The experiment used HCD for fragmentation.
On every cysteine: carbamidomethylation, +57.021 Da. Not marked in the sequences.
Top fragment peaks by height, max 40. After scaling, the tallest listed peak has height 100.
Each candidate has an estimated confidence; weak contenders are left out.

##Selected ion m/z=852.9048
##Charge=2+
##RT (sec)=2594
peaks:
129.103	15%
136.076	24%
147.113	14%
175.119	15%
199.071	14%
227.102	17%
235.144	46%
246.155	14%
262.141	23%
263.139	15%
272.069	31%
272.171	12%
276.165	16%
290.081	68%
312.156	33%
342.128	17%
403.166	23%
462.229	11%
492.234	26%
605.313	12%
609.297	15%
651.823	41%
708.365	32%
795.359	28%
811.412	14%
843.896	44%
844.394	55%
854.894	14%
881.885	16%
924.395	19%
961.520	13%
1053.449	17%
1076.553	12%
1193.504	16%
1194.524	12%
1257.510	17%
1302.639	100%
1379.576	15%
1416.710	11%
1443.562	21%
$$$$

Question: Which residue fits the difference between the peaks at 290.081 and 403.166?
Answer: Difference 113.085, in line with leucine or isoleucine (L/I) (residue mass 113.084).

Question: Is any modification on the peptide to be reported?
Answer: No reportable modification.

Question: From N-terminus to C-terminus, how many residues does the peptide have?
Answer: 14 residues long.

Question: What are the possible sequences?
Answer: ECLPEDKEVLTEDK, probability 99%

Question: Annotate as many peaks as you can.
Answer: 147.113 y1, 262.141 y2, 492.234 y4, 605.313 y5, 961.520 y8, 1076.553 y9, 1302.639 y11, 651.823 y11++, 708.365 y12++, 290.081 b2, 403.166 b3, 129.103 y1-H2O, 272.069 b2-H2O, 843.896 parent-H2O++, 844.394 parent-NH3++, 227.102 internal PE, 342.128 internal PED
Likely co-fragmented peptide: YVGEGM[+15.9949]EEGEFSEAR [z=2] - 175.119 y1, 246.155 y2, 263.139 b2, 462.229 y4, 609.297 y5, 795.359 y7, 1053.449 y9, 1257.510 y11, 1443.562 y13